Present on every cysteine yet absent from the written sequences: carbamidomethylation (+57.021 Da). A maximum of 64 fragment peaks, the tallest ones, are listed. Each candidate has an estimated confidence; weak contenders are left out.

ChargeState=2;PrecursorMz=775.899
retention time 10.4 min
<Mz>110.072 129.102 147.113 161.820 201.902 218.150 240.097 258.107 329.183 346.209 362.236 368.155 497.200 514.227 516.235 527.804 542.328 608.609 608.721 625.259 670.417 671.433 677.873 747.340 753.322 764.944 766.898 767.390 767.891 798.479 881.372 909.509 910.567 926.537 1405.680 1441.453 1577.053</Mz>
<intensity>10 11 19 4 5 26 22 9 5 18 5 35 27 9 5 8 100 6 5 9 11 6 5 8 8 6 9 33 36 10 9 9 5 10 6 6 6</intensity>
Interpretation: (-17.03)-QQQEQQQKPVQAK (high)
PTMs: cyclisation to pyroglutamate on the N-terminus
Molecular formula: C65H107N21O23
Calculated monoisotopic mass: 1549.7849 Da
Organism: Homo sapiens
Observed mass: 1549.783 Da
Matched peaks: y1-H2O = 129.102, y1 = 147.113, y2 = 218.150, b2 = 240.097, int. QE = 258.107, y3-NH3 = 329.183, y3 = 346.209, b3 = 368.155, b4 = 497.200, int. QQEQ = 514.227, y9(2+) = 527.804, y5 = 542.328, b5 = 625.259, y6 = 670.417, b6 = 753.322, parent-H2O(2+) = 766.898, parent-NH3(2+) = 767.390, parent-NH3(2+) 13C = 767.891, y7 = 798.479, b7 = 881.372, y8-NH3 = 909.509, y8 = 926.537

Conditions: Organism: Homo sapiens. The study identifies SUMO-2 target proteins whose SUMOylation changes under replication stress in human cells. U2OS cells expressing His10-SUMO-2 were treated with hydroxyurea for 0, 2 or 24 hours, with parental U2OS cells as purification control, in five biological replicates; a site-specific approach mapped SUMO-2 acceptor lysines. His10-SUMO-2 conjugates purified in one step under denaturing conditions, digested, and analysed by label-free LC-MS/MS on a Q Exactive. Sample conditions: strain: U2OS; treatment: hydroxyurea; time: 24 h; extract: His10-SUMO-2 conjugate purification (denaturing). enzyme=trypsin. Fragmentation by HCD.